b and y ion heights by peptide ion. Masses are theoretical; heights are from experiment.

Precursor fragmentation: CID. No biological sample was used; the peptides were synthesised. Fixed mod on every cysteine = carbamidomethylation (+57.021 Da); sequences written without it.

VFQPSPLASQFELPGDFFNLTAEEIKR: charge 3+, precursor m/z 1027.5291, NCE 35
375.203 -> 2 b3
818.920 -> 4 y14 2+
875.462 -> 2 y15 2+
939.983 -> 16 y16 2+
1013.518 -> 2 y17 2+
1077.547 -> 1 y18 2+
1121.063 -> 4 y19 2+
1156.582 -> 3 y20 2+
1261.650 -> 6 y22 2+
1305.166 -> 1 y23 2+
1353.692 -> 100 y24 2+
1417.722 -> 2 y25 2+

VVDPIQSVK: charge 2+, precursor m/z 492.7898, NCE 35
199.144 -> 26 b2
314.171 -> 18 b3
333.213 -> 2 y3
336.208 -> 2 y6 2+
393.721 -> 11 y7 2+
443.256 -> 3 y8 2+
461.272 -> 2 y4
652.366 -> 2 b6
671.409 -> 33 y6
786.436 -> 100 y7
838.467 -> 2 b8
885.504 -> 3 y8

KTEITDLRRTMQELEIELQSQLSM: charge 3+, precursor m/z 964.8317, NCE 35
565.265 -> 4 y5
688.351 -> 19 b6
693.324 -> 4 y6
737.396 -> 4 b12 2+
801.435 -> 11 b7
806.408 -> 21 y7
858.459 -> 15 b14 2+
922.980 -> 19 b15 2+
935.450 -> 4 y8
979.522 -> 43 b16 2+
1044.044 -> 55 b17 2+
1048.534 -> 4 y9
1100.586 -> 60 b18 2+
1103.072 -> 60 y18 2+
1164.615 -> 100 b19 2+
1177.577 -> 2 y10
1208.131 -> 32 b20 2+
1211.109 -> 9 y20 2+
1214.685 -> 2 b10
1267.651 -> 9 y21 2+
1272.160 -> 96 b21 2+
1328.702 -> 57 b22 2+
1332.173 -> 9 y22 2+
1372.218 -> 6 b23 2+
1382.696 -> 51 y23 2+

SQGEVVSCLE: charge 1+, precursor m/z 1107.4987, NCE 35
402.162 -> 2 b4
421.175 -> 4 y3
501.230 -> 6 b5
508.207 -> 4 y4
600.299 -> 25 b6
607.276 -> 16 y5
687.331 -> 14 b7
706.344 -> 11 y6
835.387 -> 2 y7
847.361 -> 31 b8
892.408 -> 22 y8
960.445 -> 100 b9
1020.467 -> 1 y9

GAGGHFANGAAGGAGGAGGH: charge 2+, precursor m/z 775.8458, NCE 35
270.120 -> 12 y3
341.157 -> 8 y4
380.168 -> 25 b5
398.178 -> 13 y5
455.200 -> 34 y6
456.210 -> 7 b11 2+
526.237 -> 16 y7
527.236 -> 54 b6
548.750 -> 2 b14 2+
577.260 -> 1 b15 2+
583.258 -> 25 y8
598.273 -> 42 b7
605.771 -> 1 b16 2+
640.280 -> 73 y9
641.290 -> 16 b17 2+
654.795 -> 32 y16 2+
669.800 -> 2 b18 2+
683.306 -> 13 y17 2+
698.311 -> 6 b19 2+
711.317 -> 100 y10
712.316 -> 62 b8
747.335 -> 4 y19 2+
769.338 -> 7 b9
782.354 -> 7 y11
839.375 -> 63 y12
840.375 -> 60 b10
911.412 -> 57 b11
953.418 -> 68 y13
968.433 -> 22 b12
1024.455 -> 91 y14
1025.455 -> 42 b13
1096.492 -> 34 b14
1153.513 -> 18 b15
1171.524 -> 64 y15
1210.535 -> 10 b16
1281.572 -> 27 b17
1308.583 -> 2 y16
1338.593 -> 13 b18
1395.615 -> 34 b19

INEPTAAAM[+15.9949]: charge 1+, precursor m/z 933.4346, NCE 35
308.127 -> 2 y3
357.177 -> 2 b3
379.165 -> 4 y4
454.230 -> 6 b4
480.212 -> 2 y5
555.277 -> 6 b5
577.265 -> 90 y6
626.314 -> 34 b6
697.352 -> 95 b7
706.308 -> 29 y7
768.389 -> 100 b8
820.351 -> 5 y8

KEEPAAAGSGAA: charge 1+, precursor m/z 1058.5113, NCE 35
362.167 -> 1 y5
387.187 -> 2 b3
433.204 -> 3 y6
484.240 -> 4 b4
504.241 -> 6 y7
555.277 -> 16 b5
626.314 -> 27 b6
672.331 -> 100 y9
697.352 -> 33 b7
754.373 -> 19 b8
801.374 -> 11 y10
841.405 -> 51 b9
898.427 -> 15 b10
930.416 -> 3 y11
969.464 -> 87 b11

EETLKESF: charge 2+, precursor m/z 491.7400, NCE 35
166.086 -> 49 y1
253.118 -> 25 y2
259.092 -> 6 b2
360.140 -> 1 b3
362.697 -> 22 y6 2+
382.161 -> 13 y3
409.201 -> 12 b7 2+
427.219 -> 28 y7 2+
510.256 -> 100 y4
623.340 -> 13 y5
724.388 -> 21 y6
730.362 -> 3 b6
817.394 -> 6 b7

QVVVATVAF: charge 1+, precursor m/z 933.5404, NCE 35
327.203 -> 4 b3
426.271 -> 12 b4
497.308 -> 16 b5
508.277 -> 4 y5
598.356 -> 24 b6
607.345 -> 10 y6
697.424 -> 100 b7
706.413 -> 4 y7
768.461 -> 88 b8

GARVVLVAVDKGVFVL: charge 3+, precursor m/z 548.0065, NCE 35
231.170 -> 3 y2
348.232 -> 1 b7 2+
378.239 -> 6 y3
383.750 -> 3 b8 2+
384.235 -> 2 b4
433.285 -> 6 b9 2+
438.763 -> 2 y8 2+
474.282 -> 2 y9 2+
483.304 -> 2 b5
490.798 -> 3 b10 2+
523.816 -> 1 y10 2+
534.329 -> 3 y5
596.388 -> 2 b6
632.890 -> 22 b13 2+
662.424 -> 1 y6
695.456 -> 4 b7
706.425 -> 53 b14 2+
755.959 -> 100 b15 2+
757.477 -> 1 y14 2+
766.493 -> 3 b8
777.451 -> 3 y7
865.562 -> 2 b9
876.519 -> 2 y8